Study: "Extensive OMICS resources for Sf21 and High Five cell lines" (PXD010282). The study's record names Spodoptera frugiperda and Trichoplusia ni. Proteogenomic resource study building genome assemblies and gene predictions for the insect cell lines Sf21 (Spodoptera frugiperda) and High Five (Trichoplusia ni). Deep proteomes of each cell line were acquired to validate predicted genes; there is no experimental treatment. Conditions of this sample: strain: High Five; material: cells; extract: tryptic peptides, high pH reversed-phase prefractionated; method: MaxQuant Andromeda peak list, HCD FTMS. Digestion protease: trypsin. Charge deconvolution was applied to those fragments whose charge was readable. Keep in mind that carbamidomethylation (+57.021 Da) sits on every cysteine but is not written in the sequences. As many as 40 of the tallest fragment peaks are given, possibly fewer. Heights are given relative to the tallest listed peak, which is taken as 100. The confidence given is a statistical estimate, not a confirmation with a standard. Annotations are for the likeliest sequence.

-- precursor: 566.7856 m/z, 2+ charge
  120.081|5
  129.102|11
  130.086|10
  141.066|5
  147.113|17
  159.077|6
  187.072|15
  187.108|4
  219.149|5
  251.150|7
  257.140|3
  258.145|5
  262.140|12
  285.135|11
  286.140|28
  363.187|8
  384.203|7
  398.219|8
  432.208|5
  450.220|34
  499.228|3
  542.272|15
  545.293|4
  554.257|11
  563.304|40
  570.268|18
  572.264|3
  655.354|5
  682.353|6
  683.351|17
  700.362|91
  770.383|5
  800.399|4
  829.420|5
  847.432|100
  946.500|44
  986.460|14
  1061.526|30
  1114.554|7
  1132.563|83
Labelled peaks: 147.113 -> y1 +K; 262.140 -> y2 +D; 363.187 -> y3 +T; 450.220 -> y4 +S; 563.304 -> y5 +L; 700.362 -> y6 +H; 847.432 -> y7 +F; 946.500 -> y8 +V; 1061.526 -> y9 +D; 187.072 -> b2 +AD; 286.140 -> b3 +V; 570.268 -> b5 +FH; 683.351 -> b6 +L; 770.383 -> b7 +S; 986.460 -> b9 +TD; 129.102 -> y1-H2O; 130.086 -> y1-NH3; 432.208 -> y4-H2O; 545.293 -> y5-H2O; 682.353 -> y6-H2O; 829.420 -> y7-H2O; 159.077 -> a2; 258.145 -> a3; 542.272 -> a5; 655.354 -> a6; 1132.563 -> prec; 251.150 -> internal HL; 257.140 -> internal FH-CO; 285.135 -> internal FH; 384.203 -> internal VFH; 398.219 -> internal FHL; 499.228 -> internal DVFH; 120.081 -> immonium F
Possible peptides:
1. ADVFHLSTDK | confident
Elemental formula: C50H77N13O17 | Matched intensity: 95% | Cleavages seen: 9 of 9 | Neutral mass: 1131.557 Da | Residues whose order the peaks leave open: none